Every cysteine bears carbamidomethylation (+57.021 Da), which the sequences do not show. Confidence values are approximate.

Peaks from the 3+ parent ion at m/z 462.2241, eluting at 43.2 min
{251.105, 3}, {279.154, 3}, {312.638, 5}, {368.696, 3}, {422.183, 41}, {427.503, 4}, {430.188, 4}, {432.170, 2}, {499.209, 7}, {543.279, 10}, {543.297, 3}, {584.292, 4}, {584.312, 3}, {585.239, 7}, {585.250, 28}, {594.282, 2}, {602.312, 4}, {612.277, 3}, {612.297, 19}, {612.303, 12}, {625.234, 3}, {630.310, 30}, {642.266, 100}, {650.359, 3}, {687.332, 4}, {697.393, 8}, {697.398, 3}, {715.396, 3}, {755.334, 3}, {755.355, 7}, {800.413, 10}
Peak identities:
422.183: y3
585.250: y4
642.266: y5
755.355: y6
430.188: b4
543.279: b5
630.310: b6
800.413: b8
625.234: y5-NH3
312.638: y5-H2O^2+
612.297: b6-H2O
602.312: a6
251.105: internal-YS
Sequence: GKEDLSLGYSCR (confidence 99%)
Modified residues: only the fixed ones | Elemental formula: C57H93N17O21S | Calculated mass: 1383.6453 Da | Precursor error: +3.8 ppm | Explained intensity: 78% | Cleavages seen: 6 of 11 | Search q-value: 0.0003 | Protein match: Virion protein (A0A6M4B745) | Observed mass: 1383.650 Da

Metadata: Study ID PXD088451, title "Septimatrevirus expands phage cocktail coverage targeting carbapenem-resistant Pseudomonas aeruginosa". Digestion protease: trypsin. Instrument: timsTOF HT.